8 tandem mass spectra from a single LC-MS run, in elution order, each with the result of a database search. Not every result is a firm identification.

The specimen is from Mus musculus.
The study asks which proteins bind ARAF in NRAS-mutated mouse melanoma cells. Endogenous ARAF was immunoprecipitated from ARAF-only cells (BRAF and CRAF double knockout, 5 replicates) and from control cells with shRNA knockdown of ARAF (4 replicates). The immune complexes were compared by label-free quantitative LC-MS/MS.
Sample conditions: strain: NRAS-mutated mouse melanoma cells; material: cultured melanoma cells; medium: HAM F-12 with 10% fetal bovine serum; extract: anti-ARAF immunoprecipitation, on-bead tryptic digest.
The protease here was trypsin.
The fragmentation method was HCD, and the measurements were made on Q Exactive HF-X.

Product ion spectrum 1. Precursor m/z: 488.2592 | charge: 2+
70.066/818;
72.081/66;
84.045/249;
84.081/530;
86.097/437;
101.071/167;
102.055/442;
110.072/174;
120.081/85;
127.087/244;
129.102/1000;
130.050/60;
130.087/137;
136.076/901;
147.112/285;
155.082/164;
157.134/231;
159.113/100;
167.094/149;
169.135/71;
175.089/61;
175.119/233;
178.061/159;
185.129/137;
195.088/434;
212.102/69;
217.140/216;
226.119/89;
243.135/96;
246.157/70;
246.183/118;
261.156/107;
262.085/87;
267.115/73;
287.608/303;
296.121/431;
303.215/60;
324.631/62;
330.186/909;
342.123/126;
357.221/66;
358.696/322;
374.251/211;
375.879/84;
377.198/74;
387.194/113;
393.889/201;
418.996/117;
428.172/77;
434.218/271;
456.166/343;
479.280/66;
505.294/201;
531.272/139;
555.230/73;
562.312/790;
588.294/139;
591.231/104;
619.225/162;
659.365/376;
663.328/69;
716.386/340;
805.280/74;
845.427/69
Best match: LAQTSDVNK (confidence 60%) or other (confidence 40%)
Observed mass: 974.504 Da
Peak labels:
m/z 147.112: y_1+
m/z 261.156: y_2+
m/z 663.328: y_6+
m/z 185.129: b_2+
m/z 129.102: y_1-H2O+
m/z 130.087: y_1-NH3+
m/z 387.194: y_7-H2O++
m/z 157.134: a_2+
m/z 72.081: Imm-V
m/z 84.045: Imm-Q-NH3
m/z 84.081: Imm-K-NH3
m/z 86.097: Imm-L/I
m/z 101.071: Imm-Q

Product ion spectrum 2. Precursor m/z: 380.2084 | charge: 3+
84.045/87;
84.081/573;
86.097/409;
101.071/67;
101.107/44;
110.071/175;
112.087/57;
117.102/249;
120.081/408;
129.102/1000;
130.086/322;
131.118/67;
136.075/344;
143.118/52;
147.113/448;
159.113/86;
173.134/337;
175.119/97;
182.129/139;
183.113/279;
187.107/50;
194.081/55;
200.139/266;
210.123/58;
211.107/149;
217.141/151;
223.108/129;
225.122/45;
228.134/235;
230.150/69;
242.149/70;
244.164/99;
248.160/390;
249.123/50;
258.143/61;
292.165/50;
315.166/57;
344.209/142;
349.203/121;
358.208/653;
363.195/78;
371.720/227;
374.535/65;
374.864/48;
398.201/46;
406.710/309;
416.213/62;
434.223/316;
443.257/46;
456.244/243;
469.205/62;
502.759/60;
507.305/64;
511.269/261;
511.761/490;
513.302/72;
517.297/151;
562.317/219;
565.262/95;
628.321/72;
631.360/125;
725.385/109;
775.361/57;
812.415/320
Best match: no reliable match
Observed mass: 1137.603 Da

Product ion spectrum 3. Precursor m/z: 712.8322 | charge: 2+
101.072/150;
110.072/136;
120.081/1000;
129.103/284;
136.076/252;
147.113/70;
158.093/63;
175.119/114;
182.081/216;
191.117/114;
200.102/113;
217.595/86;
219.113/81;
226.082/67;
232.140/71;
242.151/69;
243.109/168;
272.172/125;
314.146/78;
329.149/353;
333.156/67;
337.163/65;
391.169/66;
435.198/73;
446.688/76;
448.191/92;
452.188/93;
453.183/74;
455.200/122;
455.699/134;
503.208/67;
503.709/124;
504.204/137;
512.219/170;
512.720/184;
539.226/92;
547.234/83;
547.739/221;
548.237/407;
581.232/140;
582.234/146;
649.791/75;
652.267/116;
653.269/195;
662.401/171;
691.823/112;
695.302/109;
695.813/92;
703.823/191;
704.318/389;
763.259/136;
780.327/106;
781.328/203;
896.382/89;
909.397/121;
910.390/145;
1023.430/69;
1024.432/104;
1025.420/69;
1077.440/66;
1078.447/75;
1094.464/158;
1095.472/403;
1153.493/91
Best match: no confident match
Observed mass: 1423.650 Da

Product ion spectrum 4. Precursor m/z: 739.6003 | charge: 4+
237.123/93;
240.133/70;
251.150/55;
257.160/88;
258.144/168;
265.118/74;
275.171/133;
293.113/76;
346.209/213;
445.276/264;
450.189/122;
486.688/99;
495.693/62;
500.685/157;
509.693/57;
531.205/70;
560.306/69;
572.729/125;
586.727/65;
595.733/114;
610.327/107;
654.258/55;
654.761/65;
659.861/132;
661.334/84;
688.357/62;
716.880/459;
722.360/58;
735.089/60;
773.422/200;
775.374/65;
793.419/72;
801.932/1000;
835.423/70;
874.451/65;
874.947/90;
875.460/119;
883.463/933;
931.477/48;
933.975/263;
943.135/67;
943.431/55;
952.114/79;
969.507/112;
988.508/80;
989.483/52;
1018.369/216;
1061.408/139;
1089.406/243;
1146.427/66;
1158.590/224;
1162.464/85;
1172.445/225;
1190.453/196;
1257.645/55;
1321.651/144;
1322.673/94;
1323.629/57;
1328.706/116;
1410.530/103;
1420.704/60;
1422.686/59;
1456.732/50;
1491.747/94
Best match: no peptide assigned
Observed mass: 2954.372 Da

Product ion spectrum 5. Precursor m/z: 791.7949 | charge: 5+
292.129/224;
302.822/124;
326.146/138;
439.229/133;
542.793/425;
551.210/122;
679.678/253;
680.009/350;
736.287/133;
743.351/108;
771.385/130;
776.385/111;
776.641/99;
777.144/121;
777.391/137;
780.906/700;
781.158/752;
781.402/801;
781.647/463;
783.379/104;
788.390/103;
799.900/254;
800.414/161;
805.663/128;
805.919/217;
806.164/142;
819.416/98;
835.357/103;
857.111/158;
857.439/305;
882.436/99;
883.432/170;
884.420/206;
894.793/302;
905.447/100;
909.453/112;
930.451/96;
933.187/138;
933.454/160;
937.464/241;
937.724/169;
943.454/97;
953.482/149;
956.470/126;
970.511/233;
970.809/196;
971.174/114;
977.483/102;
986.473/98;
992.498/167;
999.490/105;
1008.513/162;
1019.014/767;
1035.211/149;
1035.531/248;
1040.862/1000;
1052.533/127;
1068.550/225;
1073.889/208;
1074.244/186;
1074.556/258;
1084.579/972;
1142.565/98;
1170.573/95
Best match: NASGDSGFVPNNILDIMRTPESGVGRADPPYTHTIQK (confidence 60%) or other (confidence 40%)
Observed mass: 3953.938 Da
Peak labels:
m/z 1084.579: y_9+
m/z 542.793: y_9++
m/z 894.793: y_24+++
m/z 970.511: y_26+++
m/z 1008.513: y_27+++
m/z 1040.862: y_28+++
m/z 1073.889: y_29+++
m/z 736.287: b_8+
m/z 835.357: b_9+
m/z 1019.014: y_19-NH3++
m/z 788.390: precursor-NH3^5
m/z 292.129: int. SGF
m/z 326.146: int. PNN
m/z 439.229: int. PNNI

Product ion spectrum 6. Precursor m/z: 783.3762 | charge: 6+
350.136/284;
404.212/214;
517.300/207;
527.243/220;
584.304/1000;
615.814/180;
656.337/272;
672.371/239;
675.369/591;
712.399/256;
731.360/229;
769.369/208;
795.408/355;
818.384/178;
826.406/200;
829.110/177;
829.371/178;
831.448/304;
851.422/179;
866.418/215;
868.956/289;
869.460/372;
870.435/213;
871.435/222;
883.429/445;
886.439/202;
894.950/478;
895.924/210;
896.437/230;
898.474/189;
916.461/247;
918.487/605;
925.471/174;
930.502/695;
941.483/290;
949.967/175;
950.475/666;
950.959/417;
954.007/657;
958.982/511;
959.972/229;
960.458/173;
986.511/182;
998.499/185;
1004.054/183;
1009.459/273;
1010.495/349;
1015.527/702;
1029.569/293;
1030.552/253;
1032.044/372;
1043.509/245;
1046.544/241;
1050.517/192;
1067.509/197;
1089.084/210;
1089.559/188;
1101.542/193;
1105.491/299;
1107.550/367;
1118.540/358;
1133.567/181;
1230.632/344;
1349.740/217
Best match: unknown
Observed mass: 4694.214 Da
Seems to contain ions of: NGFIQSLKDDPSQSTNVLGEAK [z=3] - y_4+ 404.212, y_5+ 517.300, y_9+ 918.487, y_10+ 1046.544, b_10+ 1118.540, y_12+ 1230.632

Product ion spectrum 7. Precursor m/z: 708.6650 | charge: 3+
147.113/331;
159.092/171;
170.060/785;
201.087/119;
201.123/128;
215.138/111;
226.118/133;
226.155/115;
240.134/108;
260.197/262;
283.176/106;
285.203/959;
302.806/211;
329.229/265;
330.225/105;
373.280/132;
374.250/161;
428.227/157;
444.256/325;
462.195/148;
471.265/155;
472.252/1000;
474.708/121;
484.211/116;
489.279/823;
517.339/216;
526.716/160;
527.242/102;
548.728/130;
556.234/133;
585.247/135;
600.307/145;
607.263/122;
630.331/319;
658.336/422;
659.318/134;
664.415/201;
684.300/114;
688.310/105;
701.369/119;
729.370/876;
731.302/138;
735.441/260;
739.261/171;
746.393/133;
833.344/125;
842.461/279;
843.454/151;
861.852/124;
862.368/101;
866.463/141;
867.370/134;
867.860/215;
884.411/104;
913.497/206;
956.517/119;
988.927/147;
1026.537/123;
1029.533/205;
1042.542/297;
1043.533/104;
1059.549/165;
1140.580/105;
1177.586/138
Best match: no peptide assigned
Observed mass: 2122.973 Da

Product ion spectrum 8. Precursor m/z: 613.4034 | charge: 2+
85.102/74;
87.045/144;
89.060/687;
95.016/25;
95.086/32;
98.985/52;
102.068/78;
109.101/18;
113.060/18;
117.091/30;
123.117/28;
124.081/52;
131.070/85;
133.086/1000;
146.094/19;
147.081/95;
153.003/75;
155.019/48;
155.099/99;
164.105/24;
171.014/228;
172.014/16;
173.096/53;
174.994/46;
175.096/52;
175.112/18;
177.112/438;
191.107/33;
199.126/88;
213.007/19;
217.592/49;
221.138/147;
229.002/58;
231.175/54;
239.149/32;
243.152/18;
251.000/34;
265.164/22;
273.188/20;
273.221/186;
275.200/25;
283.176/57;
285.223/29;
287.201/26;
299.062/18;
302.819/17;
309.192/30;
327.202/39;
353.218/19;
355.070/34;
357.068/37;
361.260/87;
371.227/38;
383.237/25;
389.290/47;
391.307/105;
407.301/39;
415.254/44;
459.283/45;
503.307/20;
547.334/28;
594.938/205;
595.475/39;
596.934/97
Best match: unknown
Observed mass: 1224.792 Da